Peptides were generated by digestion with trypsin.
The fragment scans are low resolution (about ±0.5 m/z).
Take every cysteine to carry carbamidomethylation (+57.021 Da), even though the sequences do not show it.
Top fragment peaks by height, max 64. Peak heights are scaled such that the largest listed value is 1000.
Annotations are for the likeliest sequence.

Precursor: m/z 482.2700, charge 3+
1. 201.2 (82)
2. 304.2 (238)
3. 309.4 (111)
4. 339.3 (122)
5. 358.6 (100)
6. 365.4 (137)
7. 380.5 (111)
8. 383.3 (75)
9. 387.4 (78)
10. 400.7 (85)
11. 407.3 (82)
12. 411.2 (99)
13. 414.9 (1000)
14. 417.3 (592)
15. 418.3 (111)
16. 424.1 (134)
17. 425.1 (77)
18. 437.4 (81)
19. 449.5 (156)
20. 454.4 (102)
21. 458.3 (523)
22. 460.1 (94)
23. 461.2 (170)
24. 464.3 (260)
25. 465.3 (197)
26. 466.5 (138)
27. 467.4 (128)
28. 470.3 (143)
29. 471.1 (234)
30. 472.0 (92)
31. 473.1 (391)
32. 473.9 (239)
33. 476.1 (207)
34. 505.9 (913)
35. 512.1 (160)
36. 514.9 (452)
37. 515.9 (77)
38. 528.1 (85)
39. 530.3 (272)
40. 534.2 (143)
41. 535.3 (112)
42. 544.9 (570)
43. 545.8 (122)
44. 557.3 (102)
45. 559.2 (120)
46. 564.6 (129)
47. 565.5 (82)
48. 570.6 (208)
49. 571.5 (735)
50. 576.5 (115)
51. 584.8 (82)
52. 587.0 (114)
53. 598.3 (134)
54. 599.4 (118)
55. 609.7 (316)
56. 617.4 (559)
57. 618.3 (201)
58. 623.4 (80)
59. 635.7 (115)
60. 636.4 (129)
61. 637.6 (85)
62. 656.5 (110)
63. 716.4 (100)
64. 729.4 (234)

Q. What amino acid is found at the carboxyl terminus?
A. Arginine (R)

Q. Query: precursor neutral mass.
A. It comes to 1443.788 Da, via (m/z − 1.00728) × 3.

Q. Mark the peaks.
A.
y2: 304.2
y3: 417.3
y4: 530.3
y5: 617.4
y6: 716.4
y6++: 358.6
b6: 598.3
b7: 729.4
b7++: 365.4
b8++: 414.9
b9++: 458.3
b10++: 514.9
b11++: 571.5
b10-H2O++: 505.9
y3 13C: 418.3
y5 13C: 618.3

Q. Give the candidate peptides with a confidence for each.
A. RPSVSAMVSILER - 99%

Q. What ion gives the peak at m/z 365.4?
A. What appears at m/z 365.4 is b7++, namely the first 7 residues (RPSVSAM), charge 2+.

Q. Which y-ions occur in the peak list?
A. y2, y3, y4, y5 and y6.

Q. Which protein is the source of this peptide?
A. protein-tyrosine-phosphatase (A0A8W8MWQ6), residues 364 to 376 (shared; other genes: 2).

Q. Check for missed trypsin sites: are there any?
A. None were missed.